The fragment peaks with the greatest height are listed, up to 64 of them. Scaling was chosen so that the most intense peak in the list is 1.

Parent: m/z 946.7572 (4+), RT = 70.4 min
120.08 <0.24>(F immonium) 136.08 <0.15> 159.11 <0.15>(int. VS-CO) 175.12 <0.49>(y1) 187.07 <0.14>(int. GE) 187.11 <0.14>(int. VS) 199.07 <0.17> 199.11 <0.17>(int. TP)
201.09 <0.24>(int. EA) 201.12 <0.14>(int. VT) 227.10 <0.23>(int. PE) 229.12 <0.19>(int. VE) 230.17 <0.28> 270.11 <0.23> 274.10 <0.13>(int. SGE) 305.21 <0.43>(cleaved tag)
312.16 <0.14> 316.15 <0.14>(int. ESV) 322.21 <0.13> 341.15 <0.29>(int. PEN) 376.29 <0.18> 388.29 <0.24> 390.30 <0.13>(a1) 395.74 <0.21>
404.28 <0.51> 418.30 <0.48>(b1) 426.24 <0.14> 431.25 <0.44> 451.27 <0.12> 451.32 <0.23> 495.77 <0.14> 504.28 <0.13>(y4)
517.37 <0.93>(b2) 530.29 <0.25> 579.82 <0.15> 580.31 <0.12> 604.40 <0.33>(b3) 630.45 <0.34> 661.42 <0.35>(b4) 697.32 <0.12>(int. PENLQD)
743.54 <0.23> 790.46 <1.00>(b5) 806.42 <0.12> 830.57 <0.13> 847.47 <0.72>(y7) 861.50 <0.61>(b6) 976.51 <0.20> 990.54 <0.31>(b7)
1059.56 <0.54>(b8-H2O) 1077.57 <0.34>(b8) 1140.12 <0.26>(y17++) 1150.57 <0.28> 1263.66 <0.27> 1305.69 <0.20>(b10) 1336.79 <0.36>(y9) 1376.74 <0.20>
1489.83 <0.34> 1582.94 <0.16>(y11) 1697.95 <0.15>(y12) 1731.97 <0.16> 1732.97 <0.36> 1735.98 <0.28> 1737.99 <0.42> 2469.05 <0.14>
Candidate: [+304.2071]-IVSGEAESVEVTPENLQDFVGK[+304.2071]PVFTVER (near certain, 99%)
PTMs: a TMTpro tag on the N-terminus and a TMTpro tag on K22
Precursor error: -6.1 ppm
Intensity explained: 58%
Bonds covered: 16 of 28
Taxon: Homo sapiens
Observed mass: 3783.000 Da

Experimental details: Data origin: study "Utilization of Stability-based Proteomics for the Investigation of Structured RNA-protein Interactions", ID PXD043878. The sample was taken from Homo sapiens. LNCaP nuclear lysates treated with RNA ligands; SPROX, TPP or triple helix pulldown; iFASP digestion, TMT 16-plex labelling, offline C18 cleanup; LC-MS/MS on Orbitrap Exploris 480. The sample: strain: LNCaP; material: nuclear lysate. The digesting enzyme was trypsin. Fragmentation by HCD; spectra measured on Orbitrap Exploris 480.